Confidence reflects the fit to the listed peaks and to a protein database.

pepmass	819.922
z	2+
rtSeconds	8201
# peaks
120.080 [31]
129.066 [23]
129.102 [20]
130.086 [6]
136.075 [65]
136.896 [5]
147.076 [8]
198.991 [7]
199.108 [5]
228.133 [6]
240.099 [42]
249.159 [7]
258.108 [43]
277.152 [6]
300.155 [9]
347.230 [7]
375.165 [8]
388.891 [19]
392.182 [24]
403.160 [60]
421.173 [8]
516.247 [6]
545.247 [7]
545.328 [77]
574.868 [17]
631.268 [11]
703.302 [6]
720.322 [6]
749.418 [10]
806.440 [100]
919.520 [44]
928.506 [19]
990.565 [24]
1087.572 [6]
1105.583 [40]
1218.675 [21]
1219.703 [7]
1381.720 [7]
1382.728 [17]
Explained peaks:
120.08	Imm-F
129.10	y1-H2O
130.09	y1-NH3
136.08	Imm-Y
199.11	int. PT
228.13	int. IGG
240.10	b2-H2O
249.16	int. YL-CO
258.11	b2
277.15	int. YL
300.16	int. LDA
347.23	y3
392.18	int. YLD
403.16	b3-H2O
421.17	b3
516.25	b4-H2O
545.33	y5
631.27	b5-H2O
703.30	b6-NH3
720.32	b6
749.42	y7
806.44	y8
919.52	y9
990.57	y10
1087.57	y11-H2O
1105.58	y11
1218.68	y12
1381.72	y13
Sequence: EQYLDAIGGFPTSLK (firm)
Modified residues: none
Formula: C75H115N17O24
Backbone bonds with an ion: 9 of 14
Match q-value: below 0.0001
Protein match: Post-transcriptional regulator MKT1 (MKT1, P40850)
Location: 46-60
Protein's organism: Saccharomyces cerevisiae
Residues whose order the peaks leave open: E1-Q2, G9-F10, P11-T12, S13-K15

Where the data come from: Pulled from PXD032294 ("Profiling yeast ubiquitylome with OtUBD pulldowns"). The biological material was derived from Saccharomyces cerevisiae. The sample: material: whole cell lysate, affinity pulldown eluate; medium: YPD; time: mid-exponential phase. The enzyme used for digestion was trypsin. Recorded on Q Exactive.